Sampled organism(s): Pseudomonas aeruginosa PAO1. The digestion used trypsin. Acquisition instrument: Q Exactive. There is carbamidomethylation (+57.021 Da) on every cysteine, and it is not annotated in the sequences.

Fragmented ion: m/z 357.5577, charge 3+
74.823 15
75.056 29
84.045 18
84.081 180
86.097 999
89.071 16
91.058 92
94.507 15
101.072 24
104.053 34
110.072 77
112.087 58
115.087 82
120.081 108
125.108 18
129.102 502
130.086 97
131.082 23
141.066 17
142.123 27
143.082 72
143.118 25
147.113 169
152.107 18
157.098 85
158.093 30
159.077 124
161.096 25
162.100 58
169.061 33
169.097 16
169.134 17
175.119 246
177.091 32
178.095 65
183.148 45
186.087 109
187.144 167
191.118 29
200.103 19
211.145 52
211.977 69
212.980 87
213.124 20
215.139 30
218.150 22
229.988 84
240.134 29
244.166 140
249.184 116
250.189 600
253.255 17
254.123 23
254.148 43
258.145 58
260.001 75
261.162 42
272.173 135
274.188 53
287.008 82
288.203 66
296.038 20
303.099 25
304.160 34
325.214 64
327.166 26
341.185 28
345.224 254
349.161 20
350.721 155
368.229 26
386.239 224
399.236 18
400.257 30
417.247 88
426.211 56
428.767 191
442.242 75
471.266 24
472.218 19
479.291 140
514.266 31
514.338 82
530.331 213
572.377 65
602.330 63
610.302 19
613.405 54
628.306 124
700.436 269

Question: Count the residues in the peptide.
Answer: 11 residues in total.

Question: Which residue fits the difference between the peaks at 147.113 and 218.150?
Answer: For a gap of 71.037, the match is alanine (A), with residue mass 71.037.

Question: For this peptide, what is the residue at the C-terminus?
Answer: It is lysine (K).

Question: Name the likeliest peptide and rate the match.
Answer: LTGVSVKPAAK (confidence 0.99)

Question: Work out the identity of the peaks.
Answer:
147.113 → y1
218.150 → y2
386.239 → y4
514.338 → y5
613.405 → y6
700.436 → y7
350.721 → y7(2+)
400.257 → y8(2+)
428.767 → y9(2+)
479.291 → y10(2+)
215.139 → b2
129.102 → y1-18
130.086 → y1-17
368.229 → y4-18
254.148 → b3-18
187.144 → a2
244.166 → a3
240.134 → int(PAA)
258.145 → int(TGV)
84.081 → imm(K-17)
86.097 → imm(L/I)

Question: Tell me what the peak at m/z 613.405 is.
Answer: The identity of the m/z 613.405 peak is y6: the last 6 residues (VKPAAK), charge 1+.